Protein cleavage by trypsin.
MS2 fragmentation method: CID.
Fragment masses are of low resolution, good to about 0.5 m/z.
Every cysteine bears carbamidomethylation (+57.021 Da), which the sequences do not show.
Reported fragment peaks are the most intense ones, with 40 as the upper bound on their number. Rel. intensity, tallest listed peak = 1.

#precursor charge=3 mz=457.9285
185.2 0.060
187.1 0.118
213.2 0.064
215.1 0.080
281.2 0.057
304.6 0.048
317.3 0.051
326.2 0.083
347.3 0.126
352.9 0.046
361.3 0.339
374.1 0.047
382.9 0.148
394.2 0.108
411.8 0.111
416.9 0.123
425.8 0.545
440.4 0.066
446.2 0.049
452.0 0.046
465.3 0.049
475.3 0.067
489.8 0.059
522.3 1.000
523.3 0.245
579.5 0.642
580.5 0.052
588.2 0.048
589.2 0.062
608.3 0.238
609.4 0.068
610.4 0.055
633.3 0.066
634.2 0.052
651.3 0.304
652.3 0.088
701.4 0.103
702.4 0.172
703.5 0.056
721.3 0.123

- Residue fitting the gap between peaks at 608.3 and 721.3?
  It works out to 113.0, which fits leucine or isoleucine (L/I) (residue mass 113.1).

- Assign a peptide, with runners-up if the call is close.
  #1 CK(+6)LAELEGALQK(+6) 0.99

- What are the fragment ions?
  281.2  y2+
326.2  y6++
361.3  b6++
382.9  y7++
394.2  y3+
416.9  b7-H2O++
425.8  b7++
465.3  y4+
489.8  b9++
522.3  y5+
523.3  y5+ M+1
608.3  b5+
609.4  b5+ M+1
651.3  y6+
652.3  y6+ M+1
721.3  b6+